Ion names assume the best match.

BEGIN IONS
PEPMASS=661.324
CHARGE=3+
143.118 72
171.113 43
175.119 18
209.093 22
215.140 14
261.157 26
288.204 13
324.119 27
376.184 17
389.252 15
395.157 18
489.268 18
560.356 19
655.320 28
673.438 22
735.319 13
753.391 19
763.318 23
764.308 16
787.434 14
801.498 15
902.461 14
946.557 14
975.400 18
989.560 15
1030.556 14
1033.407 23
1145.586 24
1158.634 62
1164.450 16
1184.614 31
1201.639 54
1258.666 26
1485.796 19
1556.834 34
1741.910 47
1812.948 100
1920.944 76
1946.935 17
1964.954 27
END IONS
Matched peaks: 175.119 y1, 389.252 y3, 560.356 y4, 673.438 y5, 801.498 y6, 989.560 y8, 1201.639 y10, 1184.614 y10-NH3, 209.093 b2-NH3, 324.119 b3-NH3, 395.157 b4-NH3, 763.318 b7-H2O, 764.308 b7-NH3, 975.400 b9-H2O, 1033.407 b10-NH3, 1164.450 b11-NH3, 655.320 precursor-H2O(3+)
Putative IDs: {"QPDAMTHPDGMQIK(+43.01)ITR": "40%", "none of these": "60%"}
Precursor neutral mass: 1980.950 Da

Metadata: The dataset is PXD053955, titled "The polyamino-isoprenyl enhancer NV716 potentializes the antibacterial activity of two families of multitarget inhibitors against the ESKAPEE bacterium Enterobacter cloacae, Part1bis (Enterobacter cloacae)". Source organism: Enterobacter cloacae. Recorded for this sample: strain: ATCC 23355; material: cell lysate; extract: streptavidin enrichment of click-labelled proteins. The peptides result from digestion with trypsin. Note that the instrument was Q Exactive Plus. Fragment peaks have been charge-reduced to 1+ wherever their charge could be determined.